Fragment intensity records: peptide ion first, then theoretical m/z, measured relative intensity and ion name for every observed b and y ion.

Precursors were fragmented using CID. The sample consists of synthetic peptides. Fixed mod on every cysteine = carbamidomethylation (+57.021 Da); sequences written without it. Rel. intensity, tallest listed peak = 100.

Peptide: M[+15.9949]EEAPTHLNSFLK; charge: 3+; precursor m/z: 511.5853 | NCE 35
(260.1969,5%) y2, (277.0853,12%) b2, (406.1279,21%) b3, (429.7452,7%) y7^2, (463.2078,7%) b8^2, (477.1650,5%) b4, (480.2691,10%) y8^2, (494.2973,12%) y4,
(528.7955,33%) y9^2, (564.3140,60%) y10^2, (608.3402,10%) y5, (628.8353,100%) y11^2, (675.2654,2%) b6, (693.3566,19%) y12^2, (721.4243,10%) y6

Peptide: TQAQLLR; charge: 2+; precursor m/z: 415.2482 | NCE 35
(175.1190,5%) y1, (230.1135,37%) b2, (288.2030,7%) y2, (301.1506,6%) b3, (364.7243,4%) y6^2, (401.2871,9%) y3, (429.2092,2%) b4, (529.3456,14%) y4,
(542.2933,3%) b5, (600.3828,100%) y5, (655.3774,4%) b6

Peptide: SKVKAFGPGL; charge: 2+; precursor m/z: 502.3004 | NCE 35
(216.1343,39%) b2, (286.1761,21%) y3, (315.2027,27%) b3, (343.1976,28%) y4, (345.2027,9%) y7^2, (394.7369,2%) y8^2, (408.2423,6%) b8^2, (436.7531,24%) b9^2,
(443.2976,17%) b4, (458.7844,12%) y9^2, (490.2660,19%) y5, (514.3348,6%) b5, (561.3031,20%) y6, (661.4032,23%) b6, (689.3981,55%) y7, (718.4246,10%) b7,
(788.4665,100%) y8, (815.4774,1%) b8, (872.4988,5%) b9